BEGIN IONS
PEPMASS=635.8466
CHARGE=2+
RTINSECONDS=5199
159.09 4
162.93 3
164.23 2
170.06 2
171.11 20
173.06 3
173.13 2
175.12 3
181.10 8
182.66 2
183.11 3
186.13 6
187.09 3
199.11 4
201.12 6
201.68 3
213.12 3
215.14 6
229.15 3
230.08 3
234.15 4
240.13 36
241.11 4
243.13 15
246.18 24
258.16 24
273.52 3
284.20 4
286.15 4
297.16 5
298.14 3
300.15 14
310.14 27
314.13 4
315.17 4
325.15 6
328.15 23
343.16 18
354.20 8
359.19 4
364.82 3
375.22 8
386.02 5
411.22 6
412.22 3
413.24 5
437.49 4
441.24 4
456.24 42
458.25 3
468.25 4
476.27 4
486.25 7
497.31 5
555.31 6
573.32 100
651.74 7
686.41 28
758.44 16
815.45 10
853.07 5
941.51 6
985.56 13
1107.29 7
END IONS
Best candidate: GDLGIEIPTEKV
Chance of being right: 0.99
Formula: C56H95N13O20 | Monoisotopic mass: 1269.6816 Da | Error: -2.3 ppm | Cleavages seen: 9 of 11 | Neutral mass: 1269.679 Da | Peptide ends: one end was not made by the enzyme | Order not fixed by the main ion series: G1-D2, K11-V12
Interpreted peaks: {"573.32": "y5", "456.24": "b5", "686.41": "y6", "310.14": "int. PTE-H2O", "246.18": "y2", "328.15": "int. PTE", "171.11": "int. LG", "343.16": "b4", "243.13": "int. IE", "300.15": "int. GIE", "985.56": "y9", "815.45": "y7", "375.22": "y3", "181.10": "int. PT-H2O", "555.31": "y5-H2O", "215.14": "int. IE-CO", "325.15": "b4-H2O", "413.24": "int. LGIE", "359.19": "int. TEK", "476.27": "y4", "199.11": "int. PT", "284.20": "int. LGI", "315.17": "a4", "229.15": "y2-NH3", "173.06": "b2"}

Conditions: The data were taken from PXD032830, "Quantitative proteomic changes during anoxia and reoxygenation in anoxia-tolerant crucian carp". Sample conditions: organism: Carassius carassius. The peptides result from digestion with trypsin. Which instrument? Q Exactive.